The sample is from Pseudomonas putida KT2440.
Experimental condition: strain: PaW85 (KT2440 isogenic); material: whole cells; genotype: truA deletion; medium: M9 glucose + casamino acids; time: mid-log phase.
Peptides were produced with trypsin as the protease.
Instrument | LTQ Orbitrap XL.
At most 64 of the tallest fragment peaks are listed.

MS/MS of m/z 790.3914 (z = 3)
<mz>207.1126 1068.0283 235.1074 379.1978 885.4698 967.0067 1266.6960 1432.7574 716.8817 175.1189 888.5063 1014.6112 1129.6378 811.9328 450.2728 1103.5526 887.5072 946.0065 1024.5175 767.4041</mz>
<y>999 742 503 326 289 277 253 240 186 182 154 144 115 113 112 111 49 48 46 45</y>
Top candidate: YASDYFDQLHDWAVELIKR 0.99
Modifications: none; Calculated mass: 2368.1488 Da; Error: +1.5 ppm; Intensity explained: 77%; Residues the ladder does not order: D7-L9, W12-K18
Annotated peaks: 207.1126: a2, 1068.0283: y17++, 235.1074: b2, 885.4698: y14++, 967.0067: y15++, 1266.6960: y10, 175.1189: y1, 1014.6112: y8, 1129.6378: y9, 811.9328: y13++, 1103.5526: y18++, 1024.5175: y16++